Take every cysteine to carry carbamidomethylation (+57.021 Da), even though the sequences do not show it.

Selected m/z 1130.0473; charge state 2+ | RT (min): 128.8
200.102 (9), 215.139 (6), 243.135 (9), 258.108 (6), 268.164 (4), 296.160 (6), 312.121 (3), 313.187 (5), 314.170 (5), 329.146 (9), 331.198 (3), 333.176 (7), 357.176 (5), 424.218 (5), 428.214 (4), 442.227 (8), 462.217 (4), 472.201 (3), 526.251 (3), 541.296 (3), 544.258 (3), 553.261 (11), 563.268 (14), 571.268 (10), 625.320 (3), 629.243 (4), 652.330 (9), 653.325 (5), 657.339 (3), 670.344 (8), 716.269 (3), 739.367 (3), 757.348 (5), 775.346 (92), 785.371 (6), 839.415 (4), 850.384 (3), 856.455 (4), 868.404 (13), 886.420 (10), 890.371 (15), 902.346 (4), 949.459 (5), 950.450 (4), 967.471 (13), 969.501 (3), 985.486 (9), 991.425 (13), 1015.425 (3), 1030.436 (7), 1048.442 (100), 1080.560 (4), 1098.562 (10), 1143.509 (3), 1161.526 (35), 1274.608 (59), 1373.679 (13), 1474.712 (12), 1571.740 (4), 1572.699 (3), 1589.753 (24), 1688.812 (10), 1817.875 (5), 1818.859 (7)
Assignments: y3+ +GEK 333.176 | y4+ +E 462.217 | y5+ +T 563.268 | y7+ +PD 775.346 | y8+ +D 890.371 | y9+ +T 991.425 | y10+ +G 1048.442 | y11+ +I 1161.526 | y12+ +L 1274.608 | y13+ +V 1373.679 | y14+ +T 1474.712 | y15+ +D 1589.753 | y16+ +V 1688.812 | y17+ +E 1817.875 | b2+ +EL 243.135 | b3+ +A 314.170 | b4+ +Q 442.227 | b5+ +E 571.268 | b6+ +V 670.344 | b7+ +D 785.371 | b8+ +T 886.420 | b9+ +V 985.486 | b10+ +L 1098.562 | y7-H2O+ 757.348 | y10-H2O+ 1030.436 | y11-H2O+ 1143.509 | y15-H2O+ 1571.740 | y15-NH3+ 1572.699 | b3-H2O+ 296.160 | b4-H2O+ 424.218 | b5-H2O+ 553.261 | b6-H2O+ 652.330 | b6-NH3+ 653.325 | b8-H2O+ 868.404 | b9-H2O+ 967.471 | b10-H2O+ 1080.560 | a2+ 215.139 | int(AQ) 200.102 | int(QE) 258.108 | int(LAQ) 313.187 | int(AQE) 329.146 | int(QEV) 357.176 | int(AQEV) 428.214 | int(QEVD) 472.201 | int(PDTEGE) 629.243
Putative IDs:
1. ELAQEVDTVLIGTDPDTEGEK - 0.99
Mass error: -0.1 ppm; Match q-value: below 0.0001; Protein's organism: Aquifex aeolicus; Observed mass: 2258.080 Da; Order taken from the database: E1-L2, P15-D16, G19-K21

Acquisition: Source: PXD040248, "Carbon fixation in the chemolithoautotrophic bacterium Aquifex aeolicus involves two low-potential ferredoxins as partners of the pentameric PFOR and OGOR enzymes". The specimen is from Aquifex aeolicus. Recorded for this sample: strain: VF5; material: cells; medium: SME mineral medium with H2/CO2 and thiosulfate; time: late exponential phase; extract: soluble fraction. Proteins were digested with trypsin. Acquisition: HCD on Q Exactive.